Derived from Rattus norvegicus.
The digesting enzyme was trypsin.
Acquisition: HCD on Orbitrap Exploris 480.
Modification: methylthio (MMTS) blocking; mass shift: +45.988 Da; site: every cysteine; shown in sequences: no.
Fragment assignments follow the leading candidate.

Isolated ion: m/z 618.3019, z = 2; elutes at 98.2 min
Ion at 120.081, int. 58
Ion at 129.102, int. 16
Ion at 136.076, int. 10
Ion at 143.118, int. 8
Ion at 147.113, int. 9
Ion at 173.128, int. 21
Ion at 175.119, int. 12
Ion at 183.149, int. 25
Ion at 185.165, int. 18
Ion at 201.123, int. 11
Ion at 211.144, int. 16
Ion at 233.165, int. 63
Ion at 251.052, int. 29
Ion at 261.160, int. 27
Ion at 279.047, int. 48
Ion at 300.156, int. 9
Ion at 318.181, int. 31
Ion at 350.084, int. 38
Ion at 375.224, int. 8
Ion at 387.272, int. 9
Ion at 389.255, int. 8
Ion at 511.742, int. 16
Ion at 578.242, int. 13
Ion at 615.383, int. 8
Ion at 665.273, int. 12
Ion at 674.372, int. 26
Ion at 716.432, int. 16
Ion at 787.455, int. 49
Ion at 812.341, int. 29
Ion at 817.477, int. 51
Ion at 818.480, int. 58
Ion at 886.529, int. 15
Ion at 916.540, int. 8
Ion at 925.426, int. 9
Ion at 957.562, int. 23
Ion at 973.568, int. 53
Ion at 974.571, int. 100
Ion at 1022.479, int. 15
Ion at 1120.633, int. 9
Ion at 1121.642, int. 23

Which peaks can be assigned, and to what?
- 129.102: y1-H2O+
- 147.113: y1+
- 251.052: a2+
- 279.047: b2+
- 300.156: internal EAV
- 350.084: b3+
- 375.224: y3+
- 674.372: y6+
- 787.455: y7+
- 886.529: y8+
- 957.562: y9+

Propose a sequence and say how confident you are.
- CEAVIADILDK (firm)
Likely co-fragmented peptide: IFGVTTLDIVR, charge 2, m/z 617.37; its peaks: y1+ 175.119, b2+ 261.160, b3+ 318.181, y3+ 387.272, y5+ 615.383, y6+ 716.432, y7+ 817.477, y8+ 916.540, y9+ 973.568, y10+ 1120.633